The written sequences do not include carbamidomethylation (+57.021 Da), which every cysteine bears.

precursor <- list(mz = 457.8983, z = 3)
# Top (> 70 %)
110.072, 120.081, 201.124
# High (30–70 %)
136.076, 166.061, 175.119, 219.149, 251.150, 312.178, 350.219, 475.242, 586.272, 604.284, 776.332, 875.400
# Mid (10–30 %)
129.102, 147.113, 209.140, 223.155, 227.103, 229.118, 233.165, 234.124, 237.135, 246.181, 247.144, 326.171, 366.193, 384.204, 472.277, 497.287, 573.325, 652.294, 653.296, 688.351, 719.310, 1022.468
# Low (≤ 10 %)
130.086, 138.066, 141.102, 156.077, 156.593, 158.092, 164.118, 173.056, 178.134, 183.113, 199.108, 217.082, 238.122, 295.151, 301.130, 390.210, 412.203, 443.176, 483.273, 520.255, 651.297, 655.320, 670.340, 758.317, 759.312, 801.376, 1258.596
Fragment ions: 175.119 -> y1, 312.178 -> y2, 156.593 -> y2++, 475.242 -> y3, 238.122 -> y3++, 604.284 -> y4, 719.310 -> y5, 776.332 -> y6, 875.400 -> y7, 1022.468 -> y8, 1258.596 -> y10, 251.150 -> b2, 350.219 -> b3, 497.287 -> b4, 158.092 -> y1-NH3, 295.151 -> y2-NH3, 586.272 -> y4-H2O, 758.317 -> y6-H2O, 759.312 -> y6-NH3, 223.155 -> a2, 173.056 -> int GD, 209.140 -> int HV-CO, 219.149 -> int VF-CO, 237.135 -> int HV, 247.144 -> int VF, 301.130 -> int YH, 384.204 -> int HVF, 483.273 -> int HVFV, 110.072 -> immonium H, 120.081 -> immonium F, 136.076 -> immonium Y
Proposed peptides: {"IHVFVGDEYHR": "secure"}
Precursor mass error: -0.0 ppm
Matched intensity: 64%
Bond coverage: 10 of 10
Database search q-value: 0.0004
Precursor neutral mass: 1370.673 Da

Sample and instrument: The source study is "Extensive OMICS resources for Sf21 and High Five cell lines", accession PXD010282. The study's record names Spodoptera frugiperda and Trichoplusia ni. Conditions of this sample: strain: Sf21; material: cells; extract: tryptic peptides, high pH reversed-phase prefractionated; method: MaxQuant Andromeda peak list, HCD FTMS. Digestion: trypsin. Where isotope peaks gave a fragment's charge, it was converted to its singly charged m/z.